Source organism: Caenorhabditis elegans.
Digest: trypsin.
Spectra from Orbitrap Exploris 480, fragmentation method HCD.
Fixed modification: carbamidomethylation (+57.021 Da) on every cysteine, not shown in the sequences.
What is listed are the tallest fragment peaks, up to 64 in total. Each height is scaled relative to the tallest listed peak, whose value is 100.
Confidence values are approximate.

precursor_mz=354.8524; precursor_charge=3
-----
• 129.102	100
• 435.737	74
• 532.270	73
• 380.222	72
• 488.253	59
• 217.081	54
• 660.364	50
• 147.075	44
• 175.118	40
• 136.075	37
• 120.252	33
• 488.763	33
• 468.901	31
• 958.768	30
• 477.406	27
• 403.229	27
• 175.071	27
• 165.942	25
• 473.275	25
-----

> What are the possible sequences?
SSEVKELDR 99%

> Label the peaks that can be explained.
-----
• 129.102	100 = none
• 435.737	74 = y7-H2O 2+
• 532.270	73 = y4
• 380.222	72 = y6 2+
• 488.253	59 = y8 2+
• 217.081	54 = internal SE
• 660.364	50 = y5
• 147.075	44 = a2
• 175.118	40 = y1
• 136.075	37 = none
• 120.252	33 = none
• 488.763	33 = none
• 468.901	31 = none
• 958.768	30 = none
• 477.406	27 = none
• 403.229	27 = y3
• 175.071	27 = b2
• 165.942	25 = none
• 473.275	25 = none
-----

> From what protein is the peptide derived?
Smr domain-containing protein (nonu-1, Q19803), residues 558 to 566.

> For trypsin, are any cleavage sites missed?
Cleavage was missed after K5, for a total of 1.

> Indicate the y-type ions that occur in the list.
y1, y3, y4, y5, y6 and y8.